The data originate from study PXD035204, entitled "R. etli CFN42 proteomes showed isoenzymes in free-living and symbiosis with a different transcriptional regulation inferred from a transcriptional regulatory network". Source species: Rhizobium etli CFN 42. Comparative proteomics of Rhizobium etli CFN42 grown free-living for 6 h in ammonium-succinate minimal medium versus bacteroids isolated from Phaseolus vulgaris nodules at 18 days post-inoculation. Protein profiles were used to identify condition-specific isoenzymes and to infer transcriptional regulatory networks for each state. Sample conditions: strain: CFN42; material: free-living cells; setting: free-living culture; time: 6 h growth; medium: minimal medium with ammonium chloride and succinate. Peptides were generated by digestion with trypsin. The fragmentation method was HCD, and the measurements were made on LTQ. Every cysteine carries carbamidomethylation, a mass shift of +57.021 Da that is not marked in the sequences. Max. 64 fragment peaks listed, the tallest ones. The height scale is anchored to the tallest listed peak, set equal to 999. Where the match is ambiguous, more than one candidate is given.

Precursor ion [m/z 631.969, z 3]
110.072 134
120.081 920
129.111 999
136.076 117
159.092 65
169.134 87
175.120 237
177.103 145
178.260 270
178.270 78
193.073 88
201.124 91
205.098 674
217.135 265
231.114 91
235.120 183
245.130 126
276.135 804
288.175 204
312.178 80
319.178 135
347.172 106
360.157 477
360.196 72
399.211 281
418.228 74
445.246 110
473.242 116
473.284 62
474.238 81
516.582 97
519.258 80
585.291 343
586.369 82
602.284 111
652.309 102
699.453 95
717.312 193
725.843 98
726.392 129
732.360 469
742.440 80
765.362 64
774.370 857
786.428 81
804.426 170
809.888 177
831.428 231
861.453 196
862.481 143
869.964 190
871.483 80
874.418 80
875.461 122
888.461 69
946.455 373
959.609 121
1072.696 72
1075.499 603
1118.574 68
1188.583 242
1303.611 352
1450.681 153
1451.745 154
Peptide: FGAAPFDIEDVFWSHR, 99%
Modifications: none; Chemical formula: C90H120N22O24; Calculated monoisotopic mass: 1892.8846 Da; Explained intensity: 65%; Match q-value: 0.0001; Neutral mass: 1892.885 Da
Ion assignments: 110.072 imm H | 120.081 imm F | 159.092 imm W | 175.120 y1 | 177.103 a2 | 205.098 b2 | 217.135 int(PF-CO) | 245.130 int(PF) | 276.135 b3 | 312.178 y2 | 319.178 a4 | 347.172 b4 | 360.157 int(PFD) | 399.211 y3 | 473.242 int(PFDI) | 585.291 y4 | 602.284 int(PFDIE) | 652.309 y10(2+) | 717.312 int(PFDIED) | 725.843 y11(2+) | 732.360 y5 | 765.362 y12-H2O(2+) | 774.370 y12(2+) | 809.888 y13(2+) | 831.428 y6 | 946.455 y7 | 1075.499 y8 | 1188.583 y9 | 1303.611 y10 | 1450.681 y11